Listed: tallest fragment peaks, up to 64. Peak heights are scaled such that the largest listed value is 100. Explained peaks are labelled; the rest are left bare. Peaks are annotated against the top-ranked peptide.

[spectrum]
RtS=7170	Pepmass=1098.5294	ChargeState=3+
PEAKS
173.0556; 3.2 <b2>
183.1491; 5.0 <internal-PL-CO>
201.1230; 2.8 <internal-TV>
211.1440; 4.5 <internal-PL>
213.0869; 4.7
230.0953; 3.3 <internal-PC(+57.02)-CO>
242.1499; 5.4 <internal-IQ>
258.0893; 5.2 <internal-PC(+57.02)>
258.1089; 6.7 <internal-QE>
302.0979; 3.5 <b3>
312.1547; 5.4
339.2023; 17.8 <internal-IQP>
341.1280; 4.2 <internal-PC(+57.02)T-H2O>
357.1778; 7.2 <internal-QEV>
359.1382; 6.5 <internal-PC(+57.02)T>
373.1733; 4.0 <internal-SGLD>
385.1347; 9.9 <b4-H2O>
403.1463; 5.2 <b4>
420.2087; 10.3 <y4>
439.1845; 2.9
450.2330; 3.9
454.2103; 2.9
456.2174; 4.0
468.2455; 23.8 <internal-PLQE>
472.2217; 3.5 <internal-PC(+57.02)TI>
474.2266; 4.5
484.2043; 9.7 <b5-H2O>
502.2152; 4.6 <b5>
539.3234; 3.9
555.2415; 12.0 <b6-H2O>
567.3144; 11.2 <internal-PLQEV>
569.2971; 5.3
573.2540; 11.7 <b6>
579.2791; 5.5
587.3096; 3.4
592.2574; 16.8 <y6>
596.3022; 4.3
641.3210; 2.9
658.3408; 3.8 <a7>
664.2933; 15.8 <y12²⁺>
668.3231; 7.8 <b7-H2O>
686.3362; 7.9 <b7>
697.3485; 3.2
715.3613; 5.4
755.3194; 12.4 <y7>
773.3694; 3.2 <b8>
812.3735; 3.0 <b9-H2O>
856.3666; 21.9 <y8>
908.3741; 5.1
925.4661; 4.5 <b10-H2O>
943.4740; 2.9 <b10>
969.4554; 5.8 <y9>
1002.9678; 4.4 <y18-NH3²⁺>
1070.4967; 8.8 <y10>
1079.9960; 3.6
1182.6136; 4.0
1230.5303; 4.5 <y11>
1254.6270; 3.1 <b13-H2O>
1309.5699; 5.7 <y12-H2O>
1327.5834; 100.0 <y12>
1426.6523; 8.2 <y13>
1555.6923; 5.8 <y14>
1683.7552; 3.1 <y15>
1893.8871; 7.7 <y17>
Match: GDETVAISGLDTIQPLQEVPC(+57.02)TITYGDGSEK
Conf.: secure, 99%
Not ruled out: none found
Modified residues: carbamidomethylation on C21; Precursor mass error: +0.2 ppm; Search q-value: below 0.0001; Source protein: Aconitate hydratase (acnA, Q5LR20); Residues: 832-862; Neutral mass: 3292.566 Da; Order taken from the database: G1-D2, G9-L10, D11-Q14, P15-L16, G26-D27, G28-K31

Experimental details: Species in the dataset: Alteromonas macleodii and Ruegeria pomeroyi DSS-3. Experimental condition: strain: DSS-3; material: cells; medium: acetate. Peptides were produced with trypsin as the protease. The instrument in this experiment was Orbitrap Fusion.